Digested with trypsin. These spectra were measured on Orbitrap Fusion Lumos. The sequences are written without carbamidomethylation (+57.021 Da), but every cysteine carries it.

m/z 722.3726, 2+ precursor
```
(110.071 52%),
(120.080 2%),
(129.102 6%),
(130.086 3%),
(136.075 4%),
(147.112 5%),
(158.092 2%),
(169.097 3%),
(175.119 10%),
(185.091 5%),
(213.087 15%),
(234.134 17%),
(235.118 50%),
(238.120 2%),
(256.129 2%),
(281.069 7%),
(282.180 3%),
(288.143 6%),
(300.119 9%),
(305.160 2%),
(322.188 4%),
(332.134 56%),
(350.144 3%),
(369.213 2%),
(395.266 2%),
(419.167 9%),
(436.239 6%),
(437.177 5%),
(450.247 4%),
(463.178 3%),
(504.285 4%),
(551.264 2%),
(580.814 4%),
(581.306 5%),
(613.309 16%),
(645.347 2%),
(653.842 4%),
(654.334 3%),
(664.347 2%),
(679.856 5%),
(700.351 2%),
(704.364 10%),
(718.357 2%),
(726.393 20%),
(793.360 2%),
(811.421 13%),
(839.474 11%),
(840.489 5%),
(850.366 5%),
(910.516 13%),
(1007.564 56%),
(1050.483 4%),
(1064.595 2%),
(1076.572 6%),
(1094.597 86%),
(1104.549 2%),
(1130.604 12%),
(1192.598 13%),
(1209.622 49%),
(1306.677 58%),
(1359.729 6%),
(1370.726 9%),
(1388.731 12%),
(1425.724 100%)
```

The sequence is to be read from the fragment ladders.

Precursor record: m/z 722.3726 | charge 2+ | neutral mass 1442.731 Da.

y ladder from the C-terminus, baseline water + proton = 19.018:
y1 175.119: +156.101 = R
y2 322.188: +147.069 = F
y3 450.247: +128.059 = Q
y4 613.309: +163.062 = Y
y5 726.393: +113.084 = L/I
y6 839.474: +113.081 = L/I
y7 910.516: +71.042 = A
y8 1007.564: +97.048 = P
y9 1094.597: +87.033 = S
y10 1209.622: +115.025 = D
y11 1306.677: +97.055 = P
Gap from the last y ion to MH+: 137.06 = H

Starting from a proton (1.007), the b series reads from the N-terminus:
b2 235.118: +234.111 = possibly A + Y, or F + S, or H + P
b3 350.144: +115.026 = D
b4 437.177: +87.033 = S
b ion 718.357: +281.180 = a gap that this step does not resolve

The peptide assignment is HPDSPALLYQFR, for which the calculated mass is 1442.731 Da. The masses do not tell L from I, so that choice is not read from the ladders.

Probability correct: 0.99
Peak annotations:
  110.071 H immonium
  120.080 F immonium
  136.075 Y immonium
  158.092 y1-NH3
  169.097 int(PA)
  175.119 y1
  185.091 int(SP)
  213.087 int(PD)
  235.118 b2
  238.120 int(SPA-H2O)
  256.129 int(SPA)
  282.180 int(PAL)
  300.119 int(PDS)
  305.160 y2-NH3
  322.188 y2
  332.134 b3-H2O
  350.144 b3
  369.213 int(SPAL)
  395.266 int(PALL)
  419.167 b4-H2O
  437.177 b4
  450.247 y3
  504.285 y8++
  613.309 y4
  653.842 y11++
  718.357 b7
  726.393 y5
  839.474 y6
  910.516 y7
  1007.564 y8
  1094.597 y9
  1104.549 b10-H2O
  1192.598 y10-NH3
  1209.622 y10
  1306.677 y11